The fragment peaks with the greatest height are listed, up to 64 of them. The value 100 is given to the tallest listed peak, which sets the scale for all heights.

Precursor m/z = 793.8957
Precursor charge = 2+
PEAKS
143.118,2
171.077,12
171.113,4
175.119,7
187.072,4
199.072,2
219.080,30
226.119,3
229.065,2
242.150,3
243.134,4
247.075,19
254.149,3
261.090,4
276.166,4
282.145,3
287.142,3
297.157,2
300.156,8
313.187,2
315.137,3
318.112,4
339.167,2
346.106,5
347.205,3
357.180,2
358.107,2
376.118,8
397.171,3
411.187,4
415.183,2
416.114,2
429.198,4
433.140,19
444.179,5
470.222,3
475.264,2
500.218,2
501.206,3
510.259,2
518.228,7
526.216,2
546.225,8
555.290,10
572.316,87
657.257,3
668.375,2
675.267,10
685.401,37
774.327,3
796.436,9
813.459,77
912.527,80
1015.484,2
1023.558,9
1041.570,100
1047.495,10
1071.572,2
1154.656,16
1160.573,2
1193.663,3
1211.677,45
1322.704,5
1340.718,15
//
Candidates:
* DMEGLEVQLPQATR (prob. 0.99)
Mass error: -0.1 ppm | Intensity explained: 90% | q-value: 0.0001
Peaks accounted for: y1 = 175.119 | y2 = 276.166 | y3 = 347.205 | y4 = 475.264 | y5 = 572.316 | y6 = 685.401 | y7 = 813.459 | y8 = 912.527 | y9 = 1041.570 | y10 = 1154.656 | y11 = 1211.677 | y12 = 1340.718 | b2 = 247.075 | b3 = 376.118 | b4 = 433.140 | b5 = 546.225 | b6 = 675.267 | b9 = 1015.484 | y5-NH3 = 555.290 | y6-NH3 = 668.375 | y7-NH3 = 796.436 | y9-H2O = 1023.558 | y11-H2O = 1193.663 | y12-H2O = 1322.704 | b2-H2O = 229.065 | b3-H2O = 358.107 | b6-H2O = 657.257 | a2 = 219.080 | a5 = 518.228 | internal GL-CO = 143.118 | internal GL = 171.113 | internal EG = 187.072 | internal PQ = 226.119 | internal QL = 242.150 | internal LE = 243.134 | internal ME = 261.090 | internal EGL-H2O = 282.145 | internal PQA = 297.157 | internal EGL = 300.156 | internal MEG = 318.112 | internal EVQ-H2O = 339.167 | internal EVQ = 357.180 | internal EGLE = 429.198

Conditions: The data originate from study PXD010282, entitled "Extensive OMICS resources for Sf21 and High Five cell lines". Species in the dataset: Spodoptera frugiperda and Trichoplusia ni. Sample details: strain: High Five; material: cells; extract: tryptic peptides, high pH reversed-phase prefractionated; method: MaxQuant Andromeda peak list, HCD FTMS. Digestion was done with trypsin. Multiply charged fragments may be listed at their singly charged m/z, since the data were charge-deconvoluted.